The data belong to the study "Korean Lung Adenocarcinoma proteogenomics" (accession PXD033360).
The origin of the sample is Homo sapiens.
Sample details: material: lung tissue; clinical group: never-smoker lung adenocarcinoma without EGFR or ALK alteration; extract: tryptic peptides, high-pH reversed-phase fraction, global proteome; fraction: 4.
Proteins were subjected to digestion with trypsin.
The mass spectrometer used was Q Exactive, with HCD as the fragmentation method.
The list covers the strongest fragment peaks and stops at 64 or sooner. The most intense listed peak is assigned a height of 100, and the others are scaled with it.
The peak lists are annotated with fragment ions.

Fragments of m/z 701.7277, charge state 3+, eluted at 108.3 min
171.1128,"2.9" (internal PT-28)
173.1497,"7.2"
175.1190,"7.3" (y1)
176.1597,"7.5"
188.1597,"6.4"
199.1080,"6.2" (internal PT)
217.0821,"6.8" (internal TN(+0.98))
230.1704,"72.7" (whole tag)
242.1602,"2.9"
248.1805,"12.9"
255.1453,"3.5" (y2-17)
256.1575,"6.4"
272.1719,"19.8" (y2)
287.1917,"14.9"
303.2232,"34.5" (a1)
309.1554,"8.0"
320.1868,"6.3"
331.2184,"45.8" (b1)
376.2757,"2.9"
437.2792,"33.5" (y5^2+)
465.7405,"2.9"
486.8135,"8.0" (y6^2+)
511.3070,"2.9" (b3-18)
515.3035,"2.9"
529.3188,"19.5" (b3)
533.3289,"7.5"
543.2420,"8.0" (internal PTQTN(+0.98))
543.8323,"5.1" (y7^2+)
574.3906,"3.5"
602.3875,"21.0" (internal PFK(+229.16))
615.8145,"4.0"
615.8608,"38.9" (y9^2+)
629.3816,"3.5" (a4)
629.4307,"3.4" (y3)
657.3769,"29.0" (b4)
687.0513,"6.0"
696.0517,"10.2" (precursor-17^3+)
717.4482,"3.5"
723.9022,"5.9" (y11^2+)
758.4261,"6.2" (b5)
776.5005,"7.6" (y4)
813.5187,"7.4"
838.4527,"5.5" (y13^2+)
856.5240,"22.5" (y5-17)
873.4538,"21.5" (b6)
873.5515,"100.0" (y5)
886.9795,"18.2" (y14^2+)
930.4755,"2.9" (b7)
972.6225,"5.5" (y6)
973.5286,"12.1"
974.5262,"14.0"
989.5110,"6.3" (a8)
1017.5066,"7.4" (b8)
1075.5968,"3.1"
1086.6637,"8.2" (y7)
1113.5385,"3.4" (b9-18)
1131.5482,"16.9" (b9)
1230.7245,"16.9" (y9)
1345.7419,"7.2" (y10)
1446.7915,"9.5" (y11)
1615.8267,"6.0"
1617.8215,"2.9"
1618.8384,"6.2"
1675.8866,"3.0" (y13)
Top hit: (+229.16)-TPTQTN(+0.98)GSNVPFK(+229.16)PR
Estimated confidence: very high, 99%
Other possibilities: nothing close
Modifications: a TMT 6/10/11-plex tag on the N-terminus, deamidation on N6 and a TMT 6/10/11-plex tag on K13
Calculated mass: 2102.1526 Da
Error: +4.1 ppm
Bonds covered: 14 of 14
Taxon: Homo sapiens
Observed mass: 2102.161 Da
Order not fixed by the main ion series: none